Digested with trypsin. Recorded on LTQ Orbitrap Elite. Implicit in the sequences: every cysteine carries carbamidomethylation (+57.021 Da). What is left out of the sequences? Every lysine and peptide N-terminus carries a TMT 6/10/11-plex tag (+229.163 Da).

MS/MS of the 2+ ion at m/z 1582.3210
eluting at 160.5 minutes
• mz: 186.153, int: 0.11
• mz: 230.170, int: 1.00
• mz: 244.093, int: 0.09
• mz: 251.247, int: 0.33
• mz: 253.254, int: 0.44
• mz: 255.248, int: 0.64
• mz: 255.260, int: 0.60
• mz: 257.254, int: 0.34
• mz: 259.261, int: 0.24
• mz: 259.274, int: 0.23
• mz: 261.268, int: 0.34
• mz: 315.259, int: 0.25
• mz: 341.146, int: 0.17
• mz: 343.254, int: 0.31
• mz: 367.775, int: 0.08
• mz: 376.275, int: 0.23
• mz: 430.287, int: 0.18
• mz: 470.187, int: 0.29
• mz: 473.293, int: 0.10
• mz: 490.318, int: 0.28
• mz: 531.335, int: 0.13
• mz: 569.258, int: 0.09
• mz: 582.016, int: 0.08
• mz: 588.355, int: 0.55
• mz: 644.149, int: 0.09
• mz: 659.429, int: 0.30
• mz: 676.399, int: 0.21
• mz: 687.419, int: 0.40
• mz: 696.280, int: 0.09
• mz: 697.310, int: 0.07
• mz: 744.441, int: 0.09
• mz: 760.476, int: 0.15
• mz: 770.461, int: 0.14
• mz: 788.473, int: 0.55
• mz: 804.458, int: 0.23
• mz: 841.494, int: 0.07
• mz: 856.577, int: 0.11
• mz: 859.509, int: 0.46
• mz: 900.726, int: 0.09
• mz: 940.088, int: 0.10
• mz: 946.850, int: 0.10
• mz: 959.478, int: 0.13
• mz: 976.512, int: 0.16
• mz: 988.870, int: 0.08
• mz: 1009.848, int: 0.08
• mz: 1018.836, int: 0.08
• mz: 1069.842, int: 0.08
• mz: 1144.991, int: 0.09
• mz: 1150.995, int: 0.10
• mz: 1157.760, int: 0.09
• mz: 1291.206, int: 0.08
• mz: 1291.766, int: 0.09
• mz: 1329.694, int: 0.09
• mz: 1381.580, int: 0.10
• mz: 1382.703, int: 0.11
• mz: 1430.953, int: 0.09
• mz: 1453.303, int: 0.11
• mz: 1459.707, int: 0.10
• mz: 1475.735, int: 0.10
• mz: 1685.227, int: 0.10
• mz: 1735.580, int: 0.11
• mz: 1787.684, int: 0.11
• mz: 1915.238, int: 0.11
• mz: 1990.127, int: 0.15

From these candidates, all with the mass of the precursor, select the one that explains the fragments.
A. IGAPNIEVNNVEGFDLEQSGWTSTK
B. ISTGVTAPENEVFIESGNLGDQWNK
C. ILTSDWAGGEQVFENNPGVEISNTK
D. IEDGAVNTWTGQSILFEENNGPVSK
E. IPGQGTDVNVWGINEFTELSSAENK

B. The b and y ion matches total 3 for A, 12 for B, 2 for C, 3 for D and 3 for E.

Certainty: confident, 99%
Marked peaks:
376.275 y1
490.318 y2
676.399 y3
804.458 y4
976.512 y6
343.254 b1
430.287 b2
531.335 b3
588.355 b4
687.419 b5
788.473 b6
859.509 b7
473.293 y2-NH3
959.478 y6-NH3
1459.707 y11-NH3
770.461 b6-H2O
841.494 b7-H2O
315.259 a1
659.429 a5
760.476 a6
341.146 internal PEN
470.187 internal PENE
569.258 internal PENEV
230.170 cleaved tag